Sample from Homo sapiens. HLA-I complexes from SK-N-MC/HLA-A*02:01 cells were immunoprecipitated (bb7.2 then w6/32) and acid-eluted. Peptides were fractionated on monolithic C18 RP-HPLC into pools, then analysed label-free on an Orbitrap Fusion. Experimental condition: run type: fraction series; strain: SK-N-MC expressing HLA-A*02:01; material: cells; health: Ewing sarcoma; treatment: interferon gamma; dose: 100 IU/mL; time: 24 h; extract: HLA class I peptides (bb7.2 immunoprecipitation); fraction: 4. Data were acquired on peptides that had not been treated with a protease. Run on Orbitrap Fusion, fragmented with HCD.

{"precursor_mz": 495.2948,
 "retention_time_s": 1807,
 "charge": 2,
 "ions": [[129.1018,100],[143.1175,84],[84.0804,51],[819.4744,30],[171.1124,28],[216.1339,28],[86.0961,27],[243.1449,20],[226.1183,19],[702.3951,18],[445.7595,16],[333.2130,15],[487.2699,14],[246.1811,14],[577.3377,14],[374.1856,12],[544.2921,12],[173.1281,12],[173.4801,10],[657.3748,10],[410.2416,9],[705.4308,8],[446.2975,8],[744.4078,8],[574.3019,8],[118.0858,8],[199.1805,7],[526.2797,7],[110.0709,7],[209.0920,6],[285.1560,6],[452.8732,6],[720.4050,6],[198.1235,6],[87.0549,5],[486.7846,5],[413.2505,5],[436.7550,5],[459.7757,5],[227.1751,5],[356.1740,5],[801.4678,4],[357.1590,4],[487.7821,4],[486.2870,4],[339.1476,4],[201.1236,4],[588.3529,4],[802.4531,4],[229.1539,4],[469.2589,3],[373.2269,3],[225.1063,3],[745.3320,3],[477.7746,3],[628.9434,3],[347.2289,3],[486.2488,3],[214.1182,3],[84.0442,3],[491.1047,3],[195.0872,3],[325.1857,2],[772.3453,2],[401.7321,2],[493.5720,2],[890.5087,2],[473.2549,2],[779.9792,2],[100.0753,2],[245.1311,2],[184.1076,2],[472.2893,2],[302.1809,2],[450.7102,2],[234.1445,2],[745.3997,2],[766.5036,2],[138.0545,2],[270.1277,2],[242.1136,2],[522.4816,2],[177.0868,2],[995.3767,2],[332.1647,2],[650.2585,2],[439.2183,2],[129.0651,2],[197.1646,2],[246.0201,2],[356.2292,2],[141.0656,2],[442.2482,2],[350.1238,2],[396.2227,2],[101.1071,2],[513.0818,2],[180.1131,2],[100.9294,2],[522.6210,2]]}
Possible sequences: {"AVNKMISKV": "99%"}
Modified residues: none
Chemical formula: C43H80N12O12S
Calculated monoisotopic mass: 988.5739 Da
Explained intensity: 61%
Bond coverage: 8 of 8
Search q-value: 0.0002
Species: Homo sapiens
Neutral mass: 988.575 Da
What each peak is:
y1 +V	118.09
y2 +K	246.18
y3 +S	333.21
y4 +I	446.30
y5 +M	577.34
y6 +K	705.43
y7 +N	819.47
y7²⁺	410.24
y8²⁺ +V	459.78
b2 +AV	171.11
b3 +N	285.16
b4 +K	413.25
b5 +M	544.29
b6 +I	657.37
b7 +S	744.41
b8²⁺ +K	436.76
y1-H2O	100.08
y2-NH3	229.15
y7-H2O	801.47
y7-NH3	802.45
y7-NH3²⁺	401.73
b4-NH3	396.22
b4-H2O²⁺	198.12
b5-H2O	526.28
a2	143.12
precursor-H2O²⁺	486.29
precursor-NH3²⁺	486.78
internal IS-CO	173.13
internal IS	201.12
internal VN	214.12
internal SK	216.13
internal NK	243.14
internal MI	245.13
internal MIS	332.16
internal KMI	373.23
internal NKM	374.19
internal VNKM	473.25
internal NKMI	487.27
immonium K-NH3	84.08
immonium L/I	86.10
immonium N	87.05
immonium K	101.11